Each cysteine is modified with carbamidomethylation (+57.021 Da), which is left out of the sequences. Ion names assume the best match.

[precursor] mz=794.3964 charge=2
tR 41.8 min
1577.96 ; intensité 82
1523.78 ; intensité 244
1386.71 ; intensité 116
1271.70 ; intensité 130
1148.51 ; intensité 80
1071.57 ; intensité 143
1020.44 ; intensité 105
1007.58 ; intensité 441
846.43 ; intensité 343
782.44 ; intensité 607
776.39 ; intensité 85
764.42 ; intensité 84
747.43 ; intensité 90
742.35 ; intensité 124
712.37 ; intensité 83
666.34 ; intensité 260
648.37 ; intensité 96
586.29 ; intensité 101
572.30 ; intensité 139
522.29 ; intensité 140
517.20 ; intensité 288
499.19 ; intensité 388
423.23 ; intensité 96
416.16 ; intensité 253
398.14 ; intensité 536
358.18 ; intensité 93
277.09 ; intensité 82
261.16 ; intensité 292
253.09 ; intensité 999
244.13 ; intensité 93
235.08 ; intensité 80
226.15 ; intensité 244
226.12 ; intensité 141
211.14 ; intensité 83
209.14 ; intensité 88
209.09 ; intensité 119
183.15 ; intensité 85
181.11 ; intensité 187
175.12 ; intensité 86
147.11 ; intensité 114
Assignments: 147.11: y1 +K | 261.16: y2 +N | 846.43: y7 | 1071.57: y9 +PK | 253.09: b2 +HD | 416.16: b3 +Y | 517.20: b4 +T | 742.35: b6 +PK | 244.13: y2-NH3 | 572.30: y5-CH4SO | 782.44: y7-CH4SO | 1007.58: y9-CH4SO | 1271.70: y11-CH4SO | 235.08: b2-H2O | 398.14: b3-H2O | 499.19: b4-H2O | 183.15: int PI-CO | 211.14: int PI | 226.15: int PK | 277.09: int M[Oxidation]E | 358.18: int PIM[Oxidation] | 586.29: int PIM[Oxidation]EV | 712.37: int PKPIM[Oxidation]E
Suggested sequence: HDYTPKPIM[Oxidation]EVNK [very high, 99%]
Formula: C70H110N18O22S
Mass error: +1.2 ppm
Bond coverage: 6 of 12
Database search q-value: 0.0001
Protein: Protein FAM154B (g.17427, A0A1B6FNK7)
Observed mass: 1586.778 Da

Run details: Sample conditions: organism: Cuerna striata; material: spermatostyles (pooled from several males); extract: SDS-PAGE gel slice, in-gel tryptic digest; fraction: gel slice 4. Protease used: trypsin. Instrument for these spectra: Orbitrap Fusion Lumos.